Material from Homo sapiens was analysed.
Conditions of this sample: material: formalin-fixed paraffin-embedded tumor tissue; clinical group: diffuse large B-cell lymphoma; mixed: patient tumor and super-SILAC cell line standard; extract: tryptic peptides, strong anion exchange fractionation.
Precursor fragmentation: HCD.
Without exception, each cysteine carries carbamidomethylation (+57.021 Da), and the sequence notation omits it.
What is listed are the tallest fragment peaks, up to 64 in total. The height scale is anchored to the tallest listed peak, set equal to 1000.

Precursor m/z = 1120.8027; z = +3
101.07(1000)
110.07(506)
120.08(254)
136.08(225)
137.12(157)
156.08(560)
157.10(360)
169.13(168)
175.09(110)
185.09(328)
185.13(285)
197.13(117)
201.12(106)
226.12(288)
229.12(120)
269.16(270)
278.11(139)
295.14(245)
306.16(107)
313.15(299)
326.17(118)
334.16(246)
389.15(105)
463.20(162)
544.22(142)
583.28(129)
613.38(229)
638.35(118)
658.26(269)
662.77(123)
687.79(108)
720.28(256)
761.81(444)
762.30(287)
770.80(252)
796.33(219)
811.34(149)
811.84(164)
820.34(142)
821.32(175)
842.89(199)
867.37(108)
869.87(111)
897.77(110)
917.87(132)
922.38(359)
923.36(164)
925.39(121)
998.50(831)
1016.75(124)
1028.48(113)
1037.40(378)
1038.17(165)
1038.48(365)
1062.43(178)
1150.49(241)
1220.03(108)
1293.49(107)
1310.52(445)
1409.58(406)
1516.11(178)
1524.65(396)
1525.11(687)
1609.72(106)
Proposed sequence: SPQPPVEEEDEHFDDTVVCLDTYNCDLH
Certainty: almost certain
Monoisotopic mass: 3359.3871 Da; Error: -0.2 ppm; Protein's organism: Homo sapiens; Stretches of unproven order: S1-P2, P4-E11, F13-D15, T16-V17, C25-D26
Annotated peaks:
Q immonium: 101.07
H immonium: 110.07
F immonium: 120.08
Y immonium: 136.08
y1: 156.08
a2: 157.10
int(PV-CO): 169.13
b2: 185.09
int(PV): 197.13
int(TV): 201.12
int(PQ): 226.12
int(VE): 229.12
y2: 269.16
int(YN): 278.11
b3-H2O: 295.14
b3: 313.15
int(PVE): 326.17
int(CLD): 389.15
y4: 544.22
y5: 658.26
b12++: 687.79
y6: 821.32
b16-H2O++: 917.87
y7: 922.38
y8: 1037.40
y17++: 1062.43
y9: 1150.49
b21++: 1220.03
y10-NH3: 1293.49
y10: 1310.52
y11: 1409.58
y25-NH3++: 1516.11
y25++: 1524.65
y13: 1609.72